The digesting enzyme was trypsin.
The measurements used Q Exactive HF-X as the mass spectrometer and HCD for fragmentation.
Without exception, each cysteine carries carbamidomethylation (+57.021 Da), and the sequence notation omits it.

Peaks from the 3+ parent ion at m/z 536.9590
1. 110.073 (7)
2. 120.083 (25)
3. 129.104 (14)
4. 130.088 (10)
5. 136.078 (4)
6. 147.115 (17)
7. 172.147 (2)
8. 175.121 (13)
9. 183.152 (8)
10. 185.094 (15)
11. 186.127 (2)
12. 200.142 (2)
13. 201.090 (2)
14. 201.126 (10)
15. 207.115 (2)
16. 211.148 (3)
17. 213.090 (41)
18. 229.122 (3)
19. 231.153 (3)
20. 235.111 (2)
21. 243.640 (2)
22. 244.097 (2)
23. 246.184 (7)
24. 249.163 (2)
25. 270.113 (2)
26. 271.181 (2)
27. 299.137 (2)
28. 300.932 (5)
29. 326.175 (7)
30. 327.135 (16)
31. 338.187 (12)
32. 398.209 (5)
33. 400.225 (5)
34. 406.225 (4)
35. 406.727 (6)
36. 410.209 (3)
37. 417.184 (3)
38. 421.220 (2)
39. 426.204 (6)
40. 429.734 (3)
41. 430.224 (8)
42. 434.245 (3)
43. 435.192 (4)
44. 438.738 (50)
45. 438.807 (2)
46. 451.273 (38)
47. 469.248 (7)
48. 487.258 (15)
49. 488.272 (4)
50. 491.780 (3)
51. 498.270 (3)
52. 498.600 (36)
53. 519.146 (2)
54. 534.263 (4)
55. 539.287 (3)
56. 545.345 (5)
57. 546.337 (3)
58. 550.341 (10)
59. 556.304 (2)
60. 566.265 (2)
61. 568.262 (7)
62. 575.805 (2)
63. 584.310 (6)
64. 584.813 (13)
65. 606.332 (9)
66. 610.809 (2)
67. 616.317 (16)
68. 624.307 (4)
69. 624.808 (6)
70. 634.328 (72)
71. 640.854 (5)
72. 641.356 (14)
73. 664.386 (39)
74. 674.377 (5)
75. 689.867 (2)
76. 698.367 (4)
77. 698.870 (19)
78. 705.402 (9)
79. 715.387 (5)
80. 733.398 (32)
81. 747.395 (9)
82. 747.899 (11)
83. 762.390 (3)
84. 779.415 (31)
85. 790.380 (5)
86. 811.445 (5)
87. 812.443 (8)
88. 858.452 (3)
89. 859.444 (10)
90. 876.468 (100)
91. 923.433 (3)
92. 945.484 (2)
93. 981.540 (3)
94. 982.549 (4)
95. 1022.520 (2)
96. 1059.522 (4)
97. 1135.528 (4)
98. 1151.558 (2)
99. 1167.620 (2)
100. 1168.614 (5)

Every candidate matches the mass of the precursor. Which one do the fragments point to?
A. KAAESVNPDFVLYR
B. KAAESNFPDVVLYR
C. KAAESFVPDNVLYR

Option C. Matches (b and y ions) = 10 for A, 9 for B and 17 for C.

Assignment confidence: 0.99
Assigned peaks: 175.121 [y1], 338.187 [y2], 451.273 [y3], 550.341 [y4], 664.386 [y5], 779.415 [y6], 876.468 [y7], 438.738 [y7^2], 488.272 [y8^2], 200.142 [b2], 271.181 [b3], 400.225 [b4], 487.258 [b5], 634.328 [b6], 733.398 [b7], 945.484 [b9], 1059.522 [b10], 434.245 [y3-NH3], 762.390 [y6-NH3], 858.452 [y7-H2O], 859.444 [y7-NH3], 429.734 [y7-H2O^2], 430.224 [y7-NH3^2], 469.248 [b5-H2O], 616.317 [b6-H2O], 715.387 [b7-H2O], 812.443 [b8-H2O], 406.727 [b8-H2O^2], 172.147 [a2], 606.332 [a6], 705.402 [a7], 185.094 [int(PD-CO)], 201.090 [int(AE)], 207.115 [int(SF-CO)], 213.090 [int(PD)], 235.111 [int(SF)], 327.135 [int(PDN)], 426.204 [int(VPDN)], 435.192 [int(AESF)], 539.287 [int(PDNVL)], 120.083 [imm(F)], 136.078 [imm(Y)]